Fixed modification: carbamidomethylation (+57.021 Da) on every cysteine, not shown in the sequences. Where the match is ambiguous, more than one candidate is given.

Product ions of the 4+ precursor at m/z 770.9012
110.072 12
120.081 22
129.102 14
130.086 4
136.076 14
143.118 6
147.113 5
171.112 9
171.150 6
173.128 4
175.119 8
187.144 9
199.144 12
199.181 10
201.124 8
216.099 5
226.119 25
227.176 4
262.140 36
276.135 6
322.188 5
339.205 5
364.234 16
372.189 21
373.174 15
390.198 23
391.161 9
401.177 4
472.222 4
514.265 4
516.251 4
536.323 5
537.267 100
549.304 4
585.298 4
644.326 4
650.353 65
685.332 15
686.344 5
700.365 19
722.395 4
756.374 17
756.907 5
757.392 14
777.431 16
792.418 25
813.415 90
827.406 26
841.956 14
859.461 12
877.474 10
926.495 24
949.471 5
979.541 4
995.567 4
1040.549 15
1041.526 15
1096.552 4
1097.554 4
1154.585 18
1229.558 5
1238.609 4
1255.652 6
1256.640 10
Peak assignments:
ion	m/z
immonium H	110.072
immonium F	120.081
y1-H2O	129.102
y1-NH3	130.086
immonium Y	136.076
int. AV-CO	143.118
y1	147.113
int. AV	171.112
a2	199.181
int. TN	216.099
b2	227.176
y2	262.140
int. FQ	276.135
b3	364.234
y3-H2O	372.189
y3-NH3	373.174
y3	390.198
int. FQD	391.161
b5	536.323
y4	537.267
y5	650.353
b12++	700.365
b6	722.395
b13++	756.907
b14++	792.418
y6	813.415
b15++	841.956
b7	859.461
b16++	877.474
y7	926.495
y8	1041.526
b10-H2O	1154.585
y10-H2O	1238.609
Leading candidate: ILHTAWHPSENIIAVAATNN[Deamidated]LYIFQDK
Confidence in the match: 0.45
Also possible: ILHTAWHPSENIIAVAATNNLYIFQDK as its M+1 isotope 0.30; ILHTAWHPSENIIAVAATN[Deamidated]NLYIFQDK 0.25
Observed mass: 3079.576 Da

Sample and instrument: Biological source: Homo sapiens. Digestion protease: trypsin. The data were collected using HCD fragmentation.